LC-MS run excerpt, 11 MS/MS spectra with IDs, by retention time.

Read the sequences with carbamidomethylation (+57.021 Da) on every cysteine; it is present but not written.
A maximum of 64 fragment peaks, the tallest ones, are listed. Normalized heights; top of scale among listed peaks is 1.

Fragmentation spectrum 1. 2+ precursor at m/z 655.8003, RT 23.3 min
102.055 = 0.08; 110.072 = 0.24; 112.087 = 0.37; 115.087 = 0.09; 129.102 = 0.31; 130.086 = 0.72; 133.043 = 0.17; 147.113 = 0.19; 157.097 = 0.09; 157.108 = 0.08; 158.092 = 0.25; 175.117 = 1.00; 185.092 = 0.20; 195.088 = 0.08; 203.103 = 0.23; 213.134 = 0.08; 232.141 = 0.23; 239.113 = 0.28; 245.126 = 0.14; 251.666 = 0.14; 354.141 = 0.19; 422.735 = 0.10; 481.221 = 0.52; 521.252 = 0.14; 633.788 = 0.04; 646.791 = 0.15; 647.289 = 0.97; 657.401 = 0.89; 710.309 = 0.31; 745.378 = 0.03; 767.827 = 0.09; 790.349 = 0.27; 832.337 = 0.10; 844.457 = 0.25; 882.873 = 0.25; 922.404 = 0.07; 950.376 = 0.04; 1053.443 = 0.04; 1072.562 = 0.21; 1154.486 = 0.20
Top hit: RTMNASECVSR
P(correct): 99%
Not ruled out: none found
Precursor error: -0.5 ppm
Peak identities:
m/z 102.06: imm(E)
m/z 112.09: imm(R-NH3)
m/z 133.04: imm(C(cam))
m/z 157.11: y1-H2O
m/z 158.09: y1-NH3
m/z 175.12: y1
m/z 245.13: y2-NH3
m/z 521.25: y4
m/z 646.79: parent-H2O 2+
m/z 647.29: parent-NH3 2+
m/z 790.35: b7
m/z 922.40: y8
m/z 950.38: b8
m/z 1053.44: y9
m/z 1154.49: y10

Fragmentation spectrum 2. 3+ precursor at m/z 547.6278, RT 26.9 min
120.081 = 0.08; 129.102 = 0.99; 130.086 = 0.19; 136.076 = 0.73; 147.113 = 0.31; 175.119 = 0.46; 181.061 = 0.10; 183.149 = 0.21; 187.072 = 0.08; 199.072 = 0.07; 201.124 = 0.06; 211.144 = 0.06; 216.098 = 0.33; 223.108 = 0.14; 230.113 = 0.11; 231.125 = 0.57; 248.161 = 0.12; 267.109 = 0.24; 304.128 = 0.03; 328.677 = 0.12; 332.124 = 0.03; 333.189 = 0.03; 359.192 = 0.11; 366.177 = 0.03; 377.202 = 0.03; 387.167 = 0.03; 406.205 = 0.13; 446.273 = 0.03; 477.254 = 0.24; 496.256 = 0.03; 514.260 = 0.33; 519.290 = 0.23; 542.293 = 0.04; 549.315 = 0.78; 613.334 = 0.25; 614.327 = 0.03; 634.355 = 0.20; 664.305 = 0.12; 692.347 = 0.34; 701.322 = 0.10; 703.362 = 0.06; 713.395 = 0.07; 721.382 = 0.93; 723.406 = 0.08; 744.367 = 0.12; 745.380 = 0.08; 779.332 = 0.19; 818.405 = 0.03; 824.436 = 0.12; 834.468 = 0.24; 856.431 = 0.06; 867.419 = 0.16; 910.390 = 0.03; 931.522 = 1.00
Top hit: SQTQKHPLSSTLASR
P(correct): 99%
Not ruled out: none found
Precursor error: -1.6 ppm
Peak identities:
m/z 175.12: y1
m/z 199.07: b2-NH3
m/z 216.10: b2
m/z 333.19: y3
m/z 446.27: y4
m/z 634.36: y6
m/z 692.35: b6-H2O
m/z 713.40: y13 2+
m/z 721.38: y7
m/z 834.47: y8
m/z 931.52: y9
Likely interfering peptide: EGYMVHETK (2+, m/z 547.25): y1 147.11, b2 187.07, y2 248.16, y3 377.20, y4 514.26, y5 613.33, y6 744.37

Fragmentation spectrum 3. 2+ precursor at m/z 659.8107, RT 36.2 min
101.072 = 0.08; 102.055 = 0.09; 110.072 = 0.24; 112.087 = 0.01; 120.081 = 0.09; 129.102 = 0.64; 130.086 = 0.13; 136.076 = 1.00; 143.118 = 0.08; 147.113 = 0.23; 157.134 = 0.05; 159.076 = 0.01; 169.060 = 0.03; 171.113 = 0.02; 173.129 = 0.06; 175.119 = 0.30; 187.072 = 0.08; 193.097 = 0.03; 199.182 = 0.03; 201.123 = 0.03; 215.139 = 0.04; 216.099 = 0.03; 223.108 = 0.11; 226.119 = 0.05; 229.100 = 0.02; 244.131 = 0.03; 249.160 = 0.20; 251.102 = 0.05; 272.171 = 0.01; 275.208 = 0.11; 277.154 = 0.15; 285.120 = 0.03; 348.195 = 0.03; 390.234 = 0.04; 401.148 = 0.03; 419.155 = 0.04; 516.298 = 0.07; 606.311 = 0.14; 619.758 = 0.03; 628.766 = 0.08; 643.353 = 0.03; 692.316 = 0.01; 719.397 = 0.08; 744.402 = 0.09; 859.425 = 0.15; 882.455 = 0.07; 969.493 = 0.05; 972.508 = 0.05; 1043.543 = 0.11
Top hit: EGYSYITDDKK
P(correct): 99%
Not ruled out: none found
Precursor error: -1.5 ppm
Peak identities:
m/z 102.06: a1
m/z 129.10: y1-H2O
m/z 130.09: y1-NH3
m/z 136.08: imm(Y)
m/z 147.11: y1
m/z 159.08: a2
m/z 169.06: b2-H2O
m/z 187.07: b2
m/z 215.14: int IT
m/z 223.11: int YS-CO
m/z 244.13: int DK
m/z 249.16: int YI-CO
m/z 251.10: int YS
m/z 275.21: y2
m/z 277.15: int YI
m/z 390.23: y3
m/z 419.16: b4-H2O
m/z 606.31: y5
m/z 719.40: y6
m/z 882.46: y7
m/z 969.49: y8

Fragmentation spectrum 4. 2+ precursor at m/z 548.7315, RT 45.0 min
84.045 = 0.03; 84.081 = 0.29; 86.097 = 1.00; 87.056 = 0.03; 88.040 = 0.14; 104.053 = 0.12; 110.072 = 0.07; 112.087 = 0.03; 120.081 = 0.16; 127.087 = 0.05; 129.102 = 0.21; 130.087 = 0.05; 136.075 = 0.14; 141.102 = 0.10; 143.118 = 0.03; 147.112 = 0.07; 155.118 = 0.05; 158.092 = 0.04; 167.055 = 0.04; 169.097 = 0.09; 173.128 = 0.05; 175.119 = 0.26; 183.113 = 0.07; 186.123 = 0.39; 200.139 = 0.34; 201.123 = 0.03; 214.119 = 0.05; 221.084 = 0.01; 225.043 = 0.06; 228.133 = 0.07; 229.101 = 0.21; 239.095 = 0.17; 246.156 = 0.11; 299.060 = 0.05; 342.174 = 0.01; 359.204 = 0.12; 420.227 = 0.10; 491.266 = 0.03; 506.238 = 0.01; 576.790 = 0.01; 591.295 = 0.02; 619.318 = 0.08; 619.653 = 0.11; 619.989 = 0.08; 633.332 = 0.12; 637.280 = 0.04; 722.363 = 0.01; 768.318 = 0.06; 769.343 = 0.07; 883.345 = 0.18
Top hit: NVDMMMEAR
P(correct): 99%
Not ruled out: none found
Precursor error: -2.4 ppm
Peak identities:
m/z 84.05: imm(E-H2O)
m/z 87.06: a1
m/z 88.04: imm(D)
m/z 104.05: imm(M)
m/z 112.09: imm(R-NH3)
m/z 158.09: y1-NH3
m/z 175.12: y1
m/z 186.12: a2
m/z 214.12: b2
m/z 246.16: y2
m/z 506.24: y4
m/z 637.28: y5
m/z 768.32: y6
m/z 883.35: y7

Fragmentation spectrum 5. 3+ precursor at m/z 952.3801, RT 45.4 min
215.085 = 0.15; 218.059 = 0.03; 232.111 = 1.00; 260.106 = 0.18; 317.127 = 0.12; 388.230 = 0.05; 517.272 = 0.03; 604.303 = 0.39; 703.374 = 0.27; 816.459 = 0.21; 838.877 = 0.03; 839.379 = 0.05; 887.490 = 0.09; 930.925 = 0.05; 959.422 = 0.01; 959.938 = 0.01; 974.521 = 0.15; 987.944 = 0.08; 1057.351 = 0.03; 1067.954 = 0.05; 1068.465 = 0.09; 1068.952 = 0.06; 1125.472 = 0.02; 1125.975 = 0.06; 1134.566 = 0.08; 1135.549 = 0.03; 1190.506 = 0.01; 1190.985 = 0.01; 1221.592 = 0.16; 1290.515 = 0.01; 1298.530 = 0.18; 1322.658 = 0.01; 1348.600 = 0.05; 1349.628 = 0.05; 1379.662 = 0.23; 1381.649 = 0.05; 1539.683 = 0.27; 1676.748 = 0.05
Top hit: CVGCEDCGGPSHCGTSCSALVSENVR
P(correct): 99%
Not ruled out: none found
Precursor error: -0.4 ppm
Peak identities:
m/z 218.06: int GC
m/z 232.11: a2
m/z 260.11: b2
m/z 317.13: b3
m/z 388.23: y3
m/z 517.27: y4
m/z 604.30: y5
m/z 703.37: y6
m/z 816.46: y7
m/z 838.88: y15 2+
m/z 839.38: y15 2+ isotope
m/z 887.49: y8
m/z 930.93: y17 2+
m/z 959.42: y18 2+
m/z 974.52: y9
m/z 987.94: y19 2+
m/z 1067.95: y20 2+
m/z 1125.47: y21 2+
m/z 1134.57: y10
m/z 1221.59: y11
m/z 1298.53: y24 2+
m/z 1322.66: y12
m/z 1379.66: y13
m/z 1539.68: y14
m/z 1676.75: y15

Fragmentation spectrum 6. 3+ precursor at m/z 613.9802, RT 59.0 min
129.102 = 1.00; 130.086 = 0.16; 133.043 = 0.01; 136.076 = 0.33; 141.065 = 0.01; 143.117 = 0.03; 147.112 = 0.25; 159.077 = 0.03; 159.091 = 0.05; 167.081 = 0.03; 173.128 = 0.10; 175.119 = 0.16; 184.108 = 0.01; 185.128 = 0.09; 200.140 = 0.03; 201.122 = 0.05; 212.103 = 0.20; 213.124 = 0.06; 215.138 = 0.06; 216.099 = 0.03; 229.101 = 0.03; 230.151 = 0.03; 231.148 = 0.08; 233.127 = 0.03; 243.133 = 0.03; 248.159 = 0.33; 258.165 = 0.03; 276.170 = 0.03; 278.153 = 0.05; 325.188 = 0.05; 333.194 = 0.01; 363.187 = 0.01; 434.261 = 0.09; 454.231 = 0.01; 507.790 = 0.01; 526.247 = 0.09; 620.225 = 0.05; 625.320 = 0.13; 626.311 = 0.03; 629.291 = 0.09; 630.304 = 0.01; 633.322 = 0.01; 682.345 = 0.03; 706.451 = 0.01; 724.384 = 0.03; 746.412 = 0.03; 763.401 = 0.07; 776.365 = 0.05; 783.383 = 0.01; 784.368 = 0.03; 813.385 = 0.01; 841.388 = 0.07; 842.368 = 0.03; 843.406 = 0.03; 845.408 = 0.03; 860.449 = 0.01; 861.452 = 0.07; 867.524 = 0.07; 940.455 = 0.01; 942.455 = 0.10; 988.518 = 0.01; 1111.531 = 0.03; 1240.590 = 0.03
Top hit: KFPNLESYHVVYDTK
P(correct): 99%
Not ruled out: none found
Precursor error: -0.8 ppm
Peak identities:
m/z 129.10: y1-H2O
m/z 130.09: y1-NH3
m/z 136.08: imm(Y)
m/z 147.11: y1
m/z 230.15: y2-H2O
m/z 248.16: y2
m/z 276.17: b2
m/z 325.19: int PNL
m/z 363.19: y3
m/z 454.23: int PNLE
m/z 526.25: y4
m/z 625.32: y5
m/z 724.38: y6
m/z 861.45: y7
m/z 1111.53: y9
m/z 1240.59: y10

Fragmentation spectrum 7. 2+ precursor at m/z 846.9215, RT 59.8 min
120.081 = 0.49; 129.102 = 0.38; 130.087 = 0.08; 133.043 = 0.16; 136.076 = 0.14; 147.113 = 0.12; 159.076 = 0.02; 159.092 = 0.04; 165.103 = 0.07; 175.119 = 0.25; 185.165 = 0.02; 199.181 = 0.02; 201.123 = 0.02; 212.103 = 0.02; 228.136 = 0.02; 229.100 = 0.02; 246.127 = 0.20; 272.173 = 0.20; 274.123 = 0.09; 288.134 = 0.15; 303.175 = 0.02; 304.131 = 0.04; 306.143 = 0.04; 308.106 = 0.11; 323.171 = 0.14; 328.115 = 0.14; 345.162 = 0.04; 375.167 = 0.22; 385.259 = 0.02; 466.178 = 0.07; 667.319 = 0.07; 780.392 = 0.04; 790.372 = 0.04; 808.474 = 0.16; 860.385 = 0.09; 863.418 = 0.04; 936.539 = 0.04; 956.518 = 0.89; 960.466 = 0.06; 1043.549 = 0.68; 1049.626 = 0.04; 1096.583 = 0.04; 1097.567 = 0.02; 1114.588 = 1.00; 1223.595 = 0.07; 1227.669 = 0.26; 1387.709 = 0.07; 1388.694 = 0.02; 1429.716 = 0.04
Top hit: ASFCIASPNSTTALPR
P(correct): 99%
Not ruled out: none found
Precursor error: -1.0 ppm
Protein's organism: Arabidopsis thaliana
Peak identities:
m/z 120.08: imm(F)
m/z 133.04: imm(C(cam))
m/z 159.08: b2
m/z 175.12: y1
m/z 212.10: int PN
m/z 246.13: int CI-CO
m/z 272.17: y2
m/z 274.12: int CI
m/z 288.13: b3-H2O
m/z 306.14: b3
m/z 308.11: int FC
m/z 345.16: int CIA
m/z 385.26: y3
m/z 466.18: b4
m/z 956.52: y9
m/z 1043.55: y10
m/z 1096.58: y11-H2O
m/z 1097.57: y11-NH3
m/z 1114.59: y11
m/z 1227.67: y12
m/z 1387.71: y13

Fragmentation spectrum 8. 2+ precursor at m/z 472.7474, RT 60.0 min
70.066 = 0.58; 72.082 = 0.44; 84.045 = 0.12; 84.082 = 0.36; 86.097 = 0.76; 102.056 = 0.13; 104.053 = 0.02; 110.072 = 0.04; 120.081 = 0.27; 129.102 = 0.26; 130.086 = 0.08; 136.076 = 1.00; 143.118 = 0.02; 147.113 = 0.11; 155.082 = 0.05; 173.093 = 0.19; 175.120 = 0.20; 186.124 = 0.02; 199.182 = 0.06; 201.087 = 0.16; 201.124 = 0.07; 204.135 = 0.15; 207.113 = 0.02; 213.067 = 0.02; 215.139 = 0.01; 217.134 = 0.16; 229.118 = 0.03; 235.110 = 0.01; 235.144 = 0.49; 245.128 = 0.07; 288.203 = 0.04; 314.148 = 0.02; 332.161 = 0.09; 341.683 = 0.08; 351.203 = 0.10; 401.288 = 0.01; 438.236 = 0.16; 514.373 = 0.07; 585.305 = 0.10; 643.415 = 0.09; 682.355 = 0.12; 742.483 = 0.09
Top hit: YVPFSFGK
P(correct): 99%
Not ruled out: none found
Precursor error: -0.1 ppm
Peak identities:
m/z 70.07: imm(P)
m/z 72.08: imm(V)
m/z 84.08: imm(K-NH3)
m/z 120.08: imm(F)
m/z 129.10: y1-H2O
m/z 130.09: y1-NH3
m/z 136.08: imm(Y)
m/z 147.11: y1
m/z 186.12: y2-H2O
m/z 204.14: y2
m/z 207.11: int FS-CO
m/z 235.11: int FS
m/z 235.14: a2
m/z 245.13: b2-H2O
m/z 314.15: int PFS-H2O
m/z 332.16: int PFS
m/z 341.68: y6 2+
m/z 351.20: y3
m/z 438.24: y4
m/z 585.31: y5
m/z 682.36: y6

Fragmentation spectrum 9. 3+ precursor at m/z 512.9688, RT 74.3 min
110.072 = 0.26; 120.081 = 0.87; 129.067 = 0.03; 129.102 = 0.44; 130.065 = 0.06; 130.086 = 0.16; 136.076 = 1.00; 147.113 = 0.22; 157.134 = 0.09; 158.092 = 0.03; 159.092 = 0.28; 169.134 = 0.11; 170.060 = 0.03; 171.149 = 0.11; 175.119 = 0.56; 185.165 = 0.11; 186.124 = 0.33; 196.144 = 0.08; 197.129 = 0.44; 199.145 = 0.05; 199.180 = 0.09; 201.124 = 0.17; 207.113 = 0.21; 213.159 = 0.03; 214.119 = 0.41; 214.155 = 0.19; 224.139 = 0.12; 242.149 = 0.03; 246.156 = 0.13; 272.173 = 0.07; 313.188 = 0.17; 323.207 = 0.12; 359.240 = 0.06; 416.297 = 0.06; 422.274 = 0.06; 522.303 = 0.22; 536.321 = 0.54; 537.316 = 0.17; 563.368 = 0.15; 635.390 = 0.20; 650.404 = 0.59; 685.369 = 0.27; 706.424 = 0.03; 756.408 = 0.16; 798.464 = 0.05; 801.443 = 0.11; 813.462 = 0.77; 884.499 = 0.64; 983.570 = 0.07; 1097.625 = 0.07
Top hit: QLVVNVAYSFLRK
P(correct): 99%
Not ruled out: none found
Precursor error: +1.4 ppm
Peak identities:
m/z 120.08: imm(F)
m/z 129.10: y1-H2O
m/z 130.09: y1-NH3
m/z 136.08: imm(Y)
m/z 147.11: y1
m/z 171.15: int VV-CO
m/z 185.17: int LV-CO
m/z 186.12: int VN-CO
m/z 199.15: int VV
m/z 213.16: int LV
m/z 214.12: int VN
m/z 214.16: a2
m/z 224.14: b2-H2O
m/z 242.15: b2
m/z 313.19: int VVN
m/z 323.21: b3-H2O
m/z 416.30: y3
m/z 422.27: b4-H2O
m/z 536.32: b5-H2O
m/z 563.37: y4
m/z 635.39: b6-H2O
m/z 650.40: y5
m/z 706.42: b7-H2O
m/z 813.46: y6
m/z 884.50: y7
m/z 983.57: y8
m/z 1097.63: y9

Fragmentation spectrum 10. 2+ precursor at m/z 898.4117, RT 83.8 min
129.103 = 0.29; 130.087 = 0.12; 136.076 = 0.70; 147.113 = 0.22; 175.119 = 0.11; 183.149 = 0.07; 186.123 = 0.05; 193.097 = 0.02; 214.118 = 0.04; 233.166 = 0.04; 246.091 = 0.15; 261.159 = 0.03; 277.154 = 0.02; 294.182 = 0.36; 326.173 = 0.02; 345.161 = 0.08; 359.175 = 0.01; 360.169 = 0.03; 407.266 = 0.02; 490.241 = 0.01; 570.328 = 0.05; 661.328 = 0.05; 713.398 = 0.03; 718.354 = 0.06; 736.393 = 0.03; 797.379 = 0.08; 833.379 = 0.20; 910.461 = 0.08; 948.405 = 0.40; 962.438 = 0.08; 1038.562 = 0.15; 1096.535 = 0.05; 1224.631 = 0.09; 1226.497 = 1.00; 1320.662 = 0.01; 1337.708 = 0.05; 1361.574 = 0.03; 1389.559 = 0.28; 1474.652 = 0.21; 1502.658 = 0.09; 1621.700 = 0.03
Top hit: (ac)-AGYRVEDDYDYLFK
P(correct): 99%
Not ruled out: none found
Precursor error: -0.7 ppm
Peak identities:
m/z 129.10: y1-H2O
m/z 130.09: y1-NH3
m/z 136.08: imm(Y)
m/z 147.11: y1
m/z 233.17: int LF-CO
m/z 261.16: int LF
m/z 277.15: y2-NH3
m/z 294.18: y2
m/z 407.27: y3
m/z 490.24: b4
m/z 570.33: y4
m/z 718.35: b6
m/z 833.38: b7
m/z 948.41: b8
m/z 1226.50: b10
m/z 1361.57: a11
m/z 1389.56: b11
m/z 1474.65: a12
m/z 1502.66: b12

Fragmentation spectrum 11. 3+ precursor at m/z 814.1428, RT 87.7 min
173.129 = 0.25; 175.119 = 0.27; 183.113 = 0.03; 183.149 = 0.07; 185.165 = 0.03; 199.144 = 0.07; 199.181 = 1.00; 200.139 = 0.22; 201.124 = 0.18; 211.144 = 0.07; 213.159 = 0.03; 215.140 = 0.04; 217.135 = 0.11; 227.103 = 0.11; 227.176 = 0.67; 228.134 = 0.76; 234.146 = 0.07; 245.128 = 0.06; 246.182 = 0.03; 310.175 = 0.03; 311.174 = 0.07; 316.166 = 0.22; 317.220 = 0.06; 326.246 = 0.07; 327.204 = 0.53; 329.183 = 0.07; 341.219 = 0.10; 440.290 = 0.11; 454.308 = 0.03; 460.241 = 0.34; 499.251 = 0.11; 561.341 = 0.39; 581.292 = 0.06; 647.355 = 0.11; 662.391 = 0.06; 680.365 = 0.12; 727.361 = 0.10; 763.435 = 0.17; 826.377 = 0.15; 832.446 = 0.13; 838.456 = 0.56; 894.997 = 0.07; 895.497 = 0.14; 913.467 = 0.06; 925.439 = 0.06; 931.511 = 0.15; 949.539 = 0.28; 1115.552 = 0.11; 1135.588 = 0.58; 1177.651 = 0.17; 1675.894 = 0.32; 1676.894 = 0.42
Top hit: LIVQVVLPEGSKDISVTTPFAVK
P(correct): 99%
Not ruled out: none found
Precursor error: +3.2 ppm
Peak identities:
m/z 173.13: int IS-CO
m/z 183.11: int IS-H2O
m/z 183.15: int LP-CO
m/z 185.17: int IV-CO
m/z 199.14: int VV
m/z 199.18: a2
m/z 200.14: int VQ-CO
m/z 201.12: int IS
m/z 211.14: int LP
m/z 213.16: int IV
m/z 217.14: int PF-CO
m/z 227.10: int PE
m/z 227.18: b2
m/z 228.13: int VQ
m/z 245.13: int PF
m/z 246.18: y2
m/z 316.17: int PFA
m/z 317.22: y3
m/z 326.25: b3
m/z 327.20: int VQV
m/z 341.22: int IVQ
m/z 440.29: int IVQV
m/z 454.31: b4
m/z 499.25: int PEGSK
m/z 561.34: y5
m/z 662.39: y6
m/z 763.44: y7
m/z 838.46: y16 2+
m/z 895.00: y17 2+
m/z 895.50: y17 2+ isotope
m/z 949.54: y9
m/z 1177.65: y11
m/z 1675.89: y16
m/z 1676.89: y16 isotope

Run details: Sample source (organism): Arabidopsis thaliana. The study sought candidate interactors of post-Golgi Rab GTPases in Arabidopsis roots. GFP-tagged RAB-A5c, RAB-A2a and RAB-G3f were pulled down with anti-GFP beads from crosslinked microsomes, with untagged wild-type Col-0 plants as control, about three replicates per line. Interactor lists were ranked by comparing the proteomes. Recorded for this sample: strain: Col-0; material: roots; treatment: naphthyl acetic acid; dose: 5 µM; time: 3 days after treatment (17 days growth); medium: 0.3x Murashige and Skoog, 1% sucrose, liquid; extract: anti-GFP co-immunoprecipitation of crosslinked microsomes. The digesting enzyme was trypsin. The mass spectrometer used for acquisition was Q Exactive.